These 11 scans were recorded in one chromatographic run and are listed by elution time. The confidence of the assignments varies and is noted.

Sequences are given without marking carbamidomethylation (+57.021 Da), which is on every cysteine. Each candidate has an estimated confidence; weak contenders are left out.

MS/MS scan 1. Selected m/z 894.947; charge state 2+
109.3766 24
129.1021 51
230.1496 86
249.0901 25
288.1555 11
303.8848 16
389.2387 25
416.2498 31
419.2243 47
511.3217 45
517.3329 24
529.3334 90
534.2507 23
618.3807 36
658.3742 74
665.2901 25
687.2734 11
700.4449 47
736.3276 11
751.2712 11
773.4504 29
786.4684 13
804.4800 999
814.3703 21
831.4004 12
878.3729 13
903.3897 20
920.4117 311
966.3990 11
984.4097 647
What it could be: unknown
Neutral mass: 1787.879 Da

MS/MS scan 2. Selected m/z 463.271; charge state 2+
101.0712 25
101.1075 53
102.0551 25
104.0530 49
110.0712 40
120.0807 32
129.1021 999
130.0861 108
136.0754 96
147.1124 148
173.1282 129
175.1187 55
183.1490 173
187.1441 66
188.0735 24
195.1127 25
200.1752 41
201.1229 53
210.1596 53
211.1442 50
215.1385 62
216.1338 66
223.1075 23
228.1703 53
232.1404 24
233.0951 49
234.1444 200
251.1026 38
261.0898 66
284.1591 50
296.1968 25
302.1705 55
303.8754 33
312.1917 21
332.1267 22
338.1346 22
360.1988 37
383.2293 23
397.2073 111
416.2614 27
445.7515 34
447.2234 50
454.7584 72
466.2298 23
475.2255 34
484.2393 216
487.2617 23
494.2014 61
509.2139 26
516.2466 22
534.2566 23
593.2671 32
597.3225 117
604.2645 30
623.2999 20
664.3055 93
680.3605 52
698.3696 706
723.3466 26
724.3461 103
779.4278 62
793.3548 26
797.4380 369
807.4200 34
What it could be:
#1 KVTLSYSK: high, 99%
PTMs: none; Molecular formula: C42H72N10O13; Intensity explained: 75%; From protein: WASH complex subunit 2C (WASHC2C, Q9Y4E1); Taxon: Homo sapiens; Neutral mass: 924.527 Da; Residues the ladder does not order: none
What each peak is:
m/z 101.11: a(1)
m/z 129.10: y(1)-H2O
m/z 130.09: y(1)-NH3
m/z 136.08: immonium Y
m/z 147.11: y(1)
m/z 173.13: int(VT-CO)
m/z 187.14: int(TL-CO)
m/z 200.18: a(2)
m/z 201.12: int(VT)
m/z 210.16: b(2)-H2O
m/z 211.14: b(2)-NH3
m/z 215.14: int(TL)
m/z 216.13: y(2)-H2O
m/z 223.11: int(SY-CO)
m/z 228.17: b(2)
m/z 234.14: y(2)
m/z 251.10: int(SY)
m/z 284.16: int(TLS-H2O)
m/z 302.17: int(TLS)
m/z 312.19: b(3)-NH3
m/z 338.13: int(SYS)
m/z 397.21: y(3)
m/z 454.76: precursor-NH3++
m/z 466.23: y(4)-H2O
m/z 484.24: y(4)
m/z 597.32: y(5)
m/z 680.36: y(6)-H2O
m/z 698.37: y(6)
m/z 779.43: b(7)
m/z 797.44: y(7)

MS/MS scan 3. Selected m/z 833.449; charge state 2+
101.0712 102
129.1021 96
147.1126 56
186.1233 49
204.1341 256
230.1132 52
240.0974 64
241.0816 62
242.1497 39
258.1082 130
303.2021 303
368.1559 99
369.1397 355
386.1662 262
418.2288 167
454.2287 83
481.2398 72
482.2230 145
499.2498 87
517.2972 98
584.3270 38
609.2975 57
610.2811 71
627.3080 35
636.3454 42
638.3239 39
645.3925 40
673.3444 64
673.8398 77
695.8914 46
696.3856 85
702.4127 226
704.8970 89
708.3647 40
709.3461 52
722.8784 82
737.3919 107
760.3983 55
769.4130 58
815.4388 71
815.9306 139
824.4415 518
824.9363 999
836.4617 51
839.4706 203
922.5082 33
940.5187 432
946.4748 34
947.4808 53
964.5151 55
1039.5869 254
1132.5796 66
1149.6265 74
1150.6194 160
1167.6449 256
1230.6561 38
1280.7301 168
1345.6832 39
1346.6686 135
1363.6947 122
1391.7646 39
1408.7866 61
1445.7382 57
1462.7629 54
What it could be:
#1 QEQIQVTHGKVDVGK: high, 99%
PTMs: none; Molecular formula: C71H120N22O24; Intensity explained: 92%; From protein: Titin (TTN, Q8WZ42); Taxon: Homo sapiens; Neutral mass: 1664.883 Da; Residues the ladder does not order: none
What each peak is:
m/z 101.07: a(1)
m/z 129.10: y(1)-H2O
m/z 147.11: y(1)
m/z 186.12: y(2)-H2O
m/z 204.13: y(2)
m/z 230.11: a(2)
m/z 240.10: b(2)-H2O
m/z 241.08: b(2)-NH3
m/z 242.15: int(QI)
m/z 258.11: b(2)
m/z 303.20: y(3)
m/z 368.16: b(3)-H2O
m/z 369.14: b(3)-NH3
m/z 386.17: b(3)
m/z 418.23: y(4)
m/z 481.24: b(4)-H2O
m/z 482.22: b(4)-NH3
m/z 499.25: b(4)
m/z 517.30: y(5)
m/z 584.33: y(11)++
m/z 609.30: b(5)-H2O
m/z 610.28: b(5)-NH3
m/z 627.31: b(5)
m/z 645.39: y(6)
m/z 673.34: b(12)-H2O++
m/z 673.84: b(12)-NH3++
m/z 695.89: y(13)-H2O++
m/z 696.39: y(13)-NH3++
m/z 702.41: y(7)
m/z 704.90: y(13)++
m/z 708.36: b(6)-H2O
m/z 709.35: b(6)-NH3
m/z 722.88: b(13)-H2O++
m/z 760.40: b(14)++
m/z 769.41: y(14)++
m/z 824.44: precursor-H2O++
m/z 824.94: precursor-NH3++
m/z 839.47: y(8)
m/z 922.51: y(9)-H2O
m/z 940.52: y(9)
m/z 946.47: b(8)-H2O
m/z 1039.59: y(10)
m/z 1132.58: b(10)-NH3
m/z 1149.63: y(11)-H2O
m/z 1150.62: y(11)-NH3
m/z 1167.64: y(11)
m/z 1230.66: b(11)-H2O
m/z 1280.73: y(12)
m/z 1345.68: b(12)-H2O
m/z 1346.67: b(12)-NH3
m/z 1363.69: b(12)
m/z 1391.76: y(13)-NH3
m/z 1408.79: y(13)
m/z 1445.74: b(13)-NH3
m/z 1462.76: b(13)

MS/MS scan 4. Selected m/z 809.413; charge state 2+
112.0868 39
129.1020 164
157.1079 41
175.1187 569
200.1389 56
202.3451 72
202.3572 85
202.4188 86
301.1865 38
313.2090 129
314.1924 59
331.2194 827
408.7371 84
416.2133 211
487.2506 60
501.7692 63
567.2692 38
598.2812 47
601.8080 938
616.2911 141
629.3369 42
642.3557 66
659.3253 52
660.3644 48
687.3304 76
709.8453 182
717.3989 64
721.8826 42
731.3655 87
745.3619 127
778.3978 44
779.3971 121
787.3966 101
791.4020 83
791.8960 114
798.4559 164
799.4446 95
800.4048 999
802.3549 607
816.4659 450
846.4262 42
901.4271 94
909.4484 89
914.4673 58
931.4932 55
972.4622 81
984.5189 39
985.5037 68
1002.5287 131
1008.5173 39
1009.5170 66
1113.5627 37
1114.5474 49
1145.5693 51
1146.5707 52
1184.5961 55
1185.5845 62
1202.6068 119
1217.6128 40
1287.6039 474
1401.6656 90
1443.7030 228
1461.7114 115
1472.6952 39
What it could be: unassigned
Neutral mass: 1616.811 Da

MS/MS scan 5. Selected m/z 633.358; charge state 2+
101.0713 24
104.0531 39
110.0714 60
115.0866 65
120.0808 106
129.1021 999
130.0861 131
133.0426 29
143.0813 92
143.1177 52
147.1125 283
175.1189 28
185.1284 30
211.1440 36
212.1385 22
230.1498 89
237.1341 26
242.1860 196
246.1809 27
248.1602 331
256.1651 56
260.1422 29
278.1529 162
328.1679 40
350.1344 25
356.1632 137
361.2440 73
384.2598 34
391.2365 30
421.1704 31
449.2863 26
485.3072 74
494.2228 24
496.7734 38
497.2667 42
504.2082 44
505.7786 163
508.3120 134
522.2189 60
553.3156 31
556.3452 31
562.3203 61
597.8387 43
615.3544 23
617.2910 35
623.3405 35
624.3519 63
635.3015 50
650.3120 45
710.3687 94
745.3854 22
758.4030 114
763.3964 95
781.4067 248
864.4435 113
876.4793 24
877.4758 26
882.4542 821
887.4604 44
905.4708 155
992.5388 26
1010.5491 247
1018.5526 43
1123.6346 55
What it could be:
#1 AALKTASDFITK: high, 99%
PTMs: none; Molecular formula: C57H96N14O18; Intensity explained: 83%; From protein: Gelsolin (GSN, P06396); Taxon: Homo sapiens; Neutral mass: 1264.701 Da; Residues the ladder does not order: none
What each peak is:
m/z 115.09: a(2)
m/z 120.08: immonium F
m/z 129.10: y(1)-H2O
m/z 130.09: y(1)-NH3
m/z 143.08: b(2)
m/z 147.11: y(1)
m/z 185.13: int(AL)
m/z 230.15: y(2)-H2O
m/z 242.19: int(LK)
m/z 248.16: y(2)
m/z 256.17: b(3)
m/z 350.13: int(SDF)
m/z 361.24: y(3)
m/z 384.26: b(4)
m/z 421.17: int(ASDF)
m/z 485.31: b(5)
m/z 496.77: y(9)-H2O++
m/z 497.27: y(9)-NH3++
m/z 505.78: y(9)++
m/z 508.31: y(4)
m/z 553.32: y(10)-H2O++
m/z 556.35: b(6)
m/z 562.32: y(10)++
m/z 597.84: y(11)++
m/z 623.34: y(5)
m/z 624.35: precursor-H2O++
m/z 710.37: y(6)
m/z 758.40: b(8)
m/z 763.40: y(7)-H2O
m/z 781.41: y(7)
m/z 864.44: y(8)-H2O
m/z 877.48: a(9)
m/z 882.45: y(8)
m/z 887.46: b(9)-H2O
m/z 905.47: b(9)
m/z 992.54: y(9)-H2O
m/z 1010.55: y(9)
m/z 1018.55: b(10)
m/z 1123.63: y(10)

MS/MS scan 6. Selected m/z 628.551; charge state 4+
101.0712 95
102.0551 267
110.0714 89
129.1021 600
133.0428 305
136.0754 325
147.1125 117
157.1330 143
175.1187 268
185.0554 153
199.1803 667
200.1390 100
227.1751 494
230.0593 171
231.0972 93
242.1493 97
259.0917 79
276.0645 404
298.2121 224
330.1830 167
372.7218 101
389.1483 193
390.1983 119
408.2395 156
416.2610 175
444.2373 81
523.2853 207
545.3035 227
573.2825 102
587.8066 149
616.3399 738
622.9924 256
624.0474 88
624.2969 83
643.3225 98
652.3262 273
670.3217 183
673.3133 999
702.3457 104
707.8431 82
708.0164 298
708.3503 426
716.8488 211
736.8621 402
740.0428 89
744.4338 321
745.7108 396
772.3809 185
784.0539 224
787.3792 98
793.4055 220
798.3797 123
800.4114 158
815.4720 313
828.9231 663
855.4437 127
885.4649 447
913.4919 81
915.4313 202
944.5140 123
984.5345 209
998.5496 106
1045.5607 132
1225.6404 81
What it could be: no confident match
Neutral mass: 2510.175 Da

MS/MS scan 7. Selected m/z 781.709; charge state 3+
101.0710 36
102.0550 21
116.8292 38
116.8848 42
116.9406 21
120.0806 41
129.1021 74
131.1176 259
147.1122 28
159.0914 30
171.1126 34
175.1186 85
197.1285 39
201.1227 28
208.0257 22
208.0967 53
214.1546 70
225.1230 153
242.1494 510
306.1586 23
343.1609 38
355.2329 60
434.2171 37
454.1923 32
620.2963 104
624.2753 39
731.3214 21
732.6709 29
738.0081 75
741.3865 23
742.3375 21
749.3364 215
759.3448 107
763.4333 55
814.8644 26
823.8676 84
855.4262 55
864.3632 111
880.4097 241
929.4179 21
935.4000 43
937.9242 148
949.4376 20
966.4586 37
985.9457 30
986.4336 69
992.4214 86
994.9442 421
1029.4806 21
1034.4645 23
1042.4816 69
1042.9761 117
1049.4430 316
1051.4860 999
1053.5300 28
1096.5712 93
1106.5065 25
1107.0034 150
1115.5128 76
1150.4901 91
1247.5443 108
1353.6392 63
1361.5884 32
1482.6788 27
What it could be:
#1 IQLNDLERNPTGGADEWQMR: high, 99%
PTMs: none; Molecular formula: C98H155N31O34S; Intensity explained: 80%; From protein: Unconventional myosin-XVIIIb (MYO18B, Q8IUG5); Taxon: Homo sapiens; Neutral mass: 2342.105 Da; Residues the ladder does not order: none
What each peak is:
m/z 101.07: immonium Q
m/z 102.06: immonium E
m/z 159.09: immonium W
m/z 175.12: y(1)
m/z 214.15: a(2)
m/z 225.12: b(2)-NH3
m/z 242.15: b(2)
m/z 306.16: y(2)
m/z 343.16: int(LND)
m/z 355.23: b(3)
m/z 434.22: y(3)
m/z 620.30: y(4)
m/z 624.28: y(11)++
m/z 731.32: y(5)-H2O
m/z 749.34: y(5)
m/z 759.34: y(13)++
m/z 814.86: y(14)-H2O++
m/z 823.87: y(14)++
m/z 864.36: y(6)
m/z 880.41: y(15)++
m/z 929.42: y(16)-NH3++
m/z 935.40: y(7)
m/z 937.92: y(16)++
m/z 985.95: y(17)-H2O++
m/z 986.43: y(17)-NH3++
m/z 992.42: y(8)
m/z 994.94: y(17)++
m/z 1042.48: y(18)-H2O++
m/z 1042.98: y(18)-NH3++
m/z 1049.44: y(9)
m/z 1051.49: y(18)++
m/z 1096.57: b(9)
m/z 1106.51: y(19)-H2O++
m/z 1107.00: y(19)-NH3++
m/z 1115.51: y(19)++
m/z 1150.49: y(10)
m/z 1247.54: y(11)
m/z 1361.59: y(12)

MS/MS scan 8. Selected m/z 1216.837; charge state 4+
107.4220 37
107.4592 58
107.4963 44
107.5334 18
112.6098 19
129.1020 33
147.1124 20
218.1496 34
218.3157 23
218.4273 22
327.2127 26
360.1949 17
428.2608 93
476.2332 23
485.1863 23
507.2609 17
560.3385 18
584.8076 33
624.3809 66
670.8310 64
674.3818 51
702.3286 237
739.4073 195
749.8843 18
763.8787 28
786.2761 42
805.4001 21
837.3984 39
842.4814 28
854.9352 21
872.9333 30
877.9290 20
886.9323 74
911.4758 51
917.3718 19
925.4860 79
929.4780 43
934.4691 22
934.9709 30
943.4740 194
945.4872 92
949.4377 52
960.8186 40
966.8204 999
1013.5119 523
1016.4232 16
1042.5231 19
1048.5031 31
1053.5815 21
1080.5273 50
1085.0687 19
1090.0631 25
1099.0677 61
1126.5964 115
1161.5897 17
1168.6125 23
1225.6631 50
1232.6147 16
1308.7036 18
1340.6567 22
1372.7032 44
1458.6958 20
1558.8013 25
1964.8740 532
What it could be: unassigned
Neutral mass: 4863.319 Da

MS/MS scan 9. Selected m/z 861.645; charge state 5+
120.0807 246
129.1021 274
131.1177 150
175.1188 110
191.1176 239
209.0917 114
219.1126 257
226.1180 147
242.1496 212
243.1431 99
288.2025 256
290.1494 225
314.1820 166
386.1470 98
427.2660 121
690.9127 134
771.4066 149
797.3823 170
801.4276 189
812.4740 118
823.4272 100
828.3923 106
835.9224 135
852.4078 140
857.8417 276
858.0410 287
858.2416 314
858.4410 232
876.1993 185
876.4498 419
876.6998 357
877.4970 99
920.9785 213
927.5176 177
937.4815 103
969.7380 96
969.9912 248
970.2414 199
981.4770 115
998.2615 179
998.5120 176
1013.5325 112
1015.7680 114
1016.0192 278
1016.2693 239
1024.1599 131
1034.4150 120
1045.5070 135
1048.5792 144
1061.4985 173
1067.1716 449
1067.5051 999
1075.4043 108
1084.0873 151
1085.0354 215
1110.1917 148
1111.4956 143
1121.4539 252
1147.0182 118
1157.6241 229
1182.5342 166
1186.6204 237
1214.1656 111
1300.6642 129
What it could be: unidentified
Neutral mass: 4303.189 Da

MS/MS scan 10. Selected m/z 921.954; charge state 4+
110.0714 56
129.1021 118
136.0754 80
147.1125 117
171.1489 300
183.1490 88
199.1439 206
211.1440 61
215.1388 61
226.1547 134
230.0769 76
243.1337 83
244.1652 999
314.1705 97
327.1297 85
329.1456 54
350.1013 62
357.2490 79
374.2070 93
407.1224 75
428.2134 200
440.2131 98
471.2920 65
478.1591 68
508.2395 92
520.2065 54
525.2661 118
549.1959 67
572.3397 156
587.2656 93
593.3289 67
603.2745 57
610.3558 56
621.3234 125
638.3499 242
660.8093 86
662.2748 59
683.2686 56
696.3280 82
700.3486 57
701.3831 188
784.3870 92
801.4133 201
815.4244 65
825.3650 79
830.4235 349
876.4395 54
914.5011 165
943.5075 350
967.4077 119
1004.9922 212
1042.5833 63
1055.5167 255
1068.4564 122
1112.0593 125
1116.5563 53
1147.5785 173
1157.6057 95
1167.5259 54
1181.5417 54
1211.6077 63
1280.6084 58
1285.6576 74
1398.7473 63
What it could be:
#1 VVDNPIYLSDM(ox)GAALTGAESHELQDVLEETNIPK: high, 99%
PTMs: oxidation on M11; Molecular formula: C159H254N40O58S; Intensity explained: 84%; From protein: Lon protease homolog, mitochondrial (LONP1, P36776); Taxon: Homo sapiens; Neutral mass: 3683.787 Da; Residues the ladder does not order: S9-D10, G12-A13, G17-E19, S20-E22
What each peak is:
m/z 110.07: immonium H
m/z 129.10: y(1)-H2O
m/z 136.08: immonium Y
m/z 147.11: y(1)
m/z 171.15: a(2)
m/z 183.15: int(PI-CO)
m/z 199.14: b(2)
m/z 211.14: int(PI)
m/z 215.14: int(LT)
m/z 226.15: y(2)-H2O
m/z 230.08: int(DN)
m/z 243.13: int(EL)
m/z 244.17: y(2)
m/z 314.17: b(3)
m/z 327.13: int(DNP)
m/z 329.15: int(VDN)
m/z 350.10: int(SDM(ox))
m/z 357.25: y(3)
m/z 374.21: int(PIY)
m/z 407.12: int(SDM(ox)G)
m/z 428.21: b(4)
m/z 440.21: int(DNPI)
m/z 471.29: y(4)
m/z 508.24: b(5)-NH3
m/z 525.27: b(5)
m/z 572.34: y(5)
m/z 610.36: a(6)
m/z 621.32: b(6)-NH3
m/z 638.35: b(6)
m/z 701.38: y(6)
m/z 784.39: b(7)-NH3
m/z 801.41: b(7)
m/z 830.42: y(7)
m/z 876.44: y(15)++
m/z 914.50: b(8)
m/z 943.51: y(8)
m/z 1004.99: y(18)++
m/z 1042.58: y(9)
m/z 1055.52: y(19)++
m/z 1112.06: y(20)++
m/z 1116.56: b(10)
m/z 1147.58: y(21)++
m/z 1157.61: y(10)
m/z 1211.61: y(23)++
m/z 1285.66: y(11)
m/z 1398.75: y(12)

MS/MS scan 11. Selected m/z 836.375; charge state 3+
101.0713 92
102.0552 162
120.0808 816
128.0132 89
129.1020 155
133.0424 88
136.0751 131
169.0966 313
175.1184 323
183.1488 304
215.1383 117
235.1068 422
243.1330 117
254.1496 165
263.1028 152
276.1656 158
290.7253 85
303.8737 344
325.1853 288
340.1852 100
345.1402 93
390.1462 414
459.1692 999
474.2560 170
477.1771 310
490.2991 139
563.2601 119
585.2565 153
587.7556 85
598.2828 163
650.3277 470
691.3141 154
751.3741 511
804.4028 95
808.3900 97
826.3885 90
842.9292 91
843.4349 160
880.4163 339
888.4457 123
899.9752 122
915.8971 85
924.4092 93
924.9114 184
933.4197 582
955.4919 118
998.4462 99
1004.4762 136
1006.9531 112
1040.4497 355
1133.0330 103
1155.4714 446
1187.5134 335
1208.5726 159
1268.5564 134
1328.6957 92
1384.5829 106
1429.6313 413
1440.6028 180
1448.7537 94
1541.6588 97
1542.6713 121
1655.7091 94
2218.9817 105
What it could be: no peptide assigned
Neutral mass: 2506.103 Da

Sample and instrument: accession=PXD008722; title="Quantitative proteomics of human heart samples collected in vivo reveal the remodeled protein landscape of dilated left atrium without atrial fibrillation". Species of origin: Homo sapiens. Sample details: material: right atrium biopsy; clinical group: mitral valve regurgitation; fraction: 11. Proteolysis was carried out with trypsin. The spectra come from Q Exactive, and fragmentation was by HCD.